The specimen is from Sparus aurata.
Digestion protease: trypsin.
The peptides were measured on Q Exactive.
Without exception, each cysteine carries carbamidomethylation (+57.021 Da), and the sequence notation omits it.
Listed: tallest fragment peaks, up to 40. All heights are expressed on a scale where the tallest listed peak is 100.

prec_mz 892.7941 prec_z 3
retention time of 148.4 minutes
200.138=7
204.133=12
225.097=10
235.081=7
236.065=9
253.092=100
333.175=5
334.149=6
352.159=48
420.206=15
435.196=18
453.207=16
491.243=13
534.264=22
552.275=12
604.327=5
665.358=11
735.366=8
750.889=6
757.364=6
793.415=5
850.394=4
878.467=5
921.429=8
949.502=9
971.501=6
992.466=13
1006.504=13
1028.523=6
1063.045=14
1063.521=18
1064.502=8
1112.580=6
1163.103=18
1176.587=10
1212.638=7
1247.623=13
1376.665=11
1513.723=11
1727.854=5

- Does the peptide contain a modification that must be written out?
  Negative.

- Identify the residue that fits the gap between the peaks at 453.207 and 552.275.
  Spacing 99.068 -> valine (V), residue mass 99.068.

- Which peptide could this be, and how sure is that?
  DHVTVIGAGVTLHEALAAADMLASEGK (99%)

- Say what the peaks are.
  204.13 [y2]; 333.18 [y3]; 420.21 [y4]; 491.24 [y5]; 604.33 [y6]; 735.37 [y7]; 850.39 [y8]; 921.43 [y9]; 992.47 [y10]; 1176.59 [y12]; 1247.62 [y13]; 1376.67 [y14]; 1513.72 [y15]; 757.36 [y15++]; 1727.85 [y17]; 1006.50 [y21++]; 1063.05 [y22++]; 1112.58 [y23++]; 1163.10 [y24++]; 1212.64 [y25++]; 253.09 [b2]; 352.16 [b3]; 453.21 [b4]; 552.28 [b5]; 665.36 [b6]; 793.42 [b8]; 949.50 [b10]; 750.89 [b15++]; 878.47 [b18++]; 971.50 [b20++]; 235.08 [b2-H2O]; 334.15 [b3-H2O]; 435.20 [b4-H2O]; 534.26 [b5-H2O]; 225.10 [a2]

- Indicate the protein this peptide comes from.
  Transketolase (TKTL2, A0A671USA3), residues 510 to 536.

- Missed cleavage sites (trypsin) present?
  Missed sites: 0.